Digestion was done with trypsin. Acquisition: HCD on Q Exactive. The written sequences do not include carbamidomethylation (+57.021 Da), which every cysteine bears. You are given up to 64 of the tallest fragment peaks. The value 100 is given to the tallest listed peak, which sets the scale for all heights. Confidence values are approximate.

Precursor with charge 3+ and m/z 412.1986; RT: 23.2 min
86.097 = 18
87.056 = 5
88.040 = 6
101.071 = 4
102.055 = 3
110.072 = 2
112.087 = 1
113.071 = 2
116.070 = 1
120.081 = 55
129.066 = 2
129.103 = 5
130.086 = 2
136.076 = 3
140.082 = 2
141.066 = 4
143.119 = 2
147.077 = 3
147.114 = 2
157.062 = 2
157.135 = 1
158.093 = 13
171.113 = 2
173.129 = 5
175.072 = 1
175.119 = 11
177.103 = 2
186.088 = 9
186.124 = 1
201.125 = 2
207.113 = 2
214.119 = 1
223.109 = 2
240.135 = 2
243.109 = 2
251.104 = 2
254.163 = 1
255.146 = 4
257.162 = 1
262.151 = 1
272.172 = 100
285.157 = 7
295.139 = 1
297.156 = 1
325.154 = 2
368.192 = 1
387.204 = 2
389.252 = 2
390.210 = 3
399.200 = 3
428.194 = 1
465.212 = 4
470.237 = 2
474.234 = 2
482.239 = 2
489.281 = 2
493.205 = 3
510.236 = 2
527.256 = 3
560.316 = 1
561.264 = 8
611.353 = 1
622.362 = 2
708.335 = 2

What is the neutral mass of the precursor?
Evaluating 3 × (m/z − 1.00728) gives 1233.574 Da.

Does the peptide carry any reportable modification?
No, nothing to report.

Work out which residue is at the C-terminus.
R (arginine).

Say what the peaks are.
87.056 is a1, 88.040 is immonium D, 101.071 is int. AG-CO, 112.087 is immonium R-NH3, 120.081 is immonium F, 129.066 is int. AG, 143.119 is int. AV-CO, 147.077 is int. SS-CO, 157.062 is int. SS-H2O, 158.093 is a2, 171.113 is int. AV, 175.072 is int. SS, 175.119 is y1, 186.088 is b2, 186.124 is int. VN-CO, 214.119 is int. VN, 243.109 is int. NAG, 254.163 is y2-H2O, 255.146 is y2-NH3, 257.162 is a3, 272.172 is y2, 285.157 is b3, 387.204 is y3, 399.200 is b4, 470.237 is b5, 474.234 is y4, 510.236 is b6-NH3, 527.256 is b6, 561.264 is y5, 708.335 is y6

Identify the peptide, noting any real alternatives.
NAVNAGFSSDPR 0.99

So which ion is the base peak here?
m/z 272.172 is labelled y2, which refers to the last 2 residues (PR), charge 1+.

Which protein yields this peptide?
Peroxidase 71 (PER71, Q43387, Arabidopsis thaliana), residues 53 to 64 (other genes whose proteins hold it: 2).

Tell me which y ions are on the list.
y1, y2, y3, y4, y5 and y6.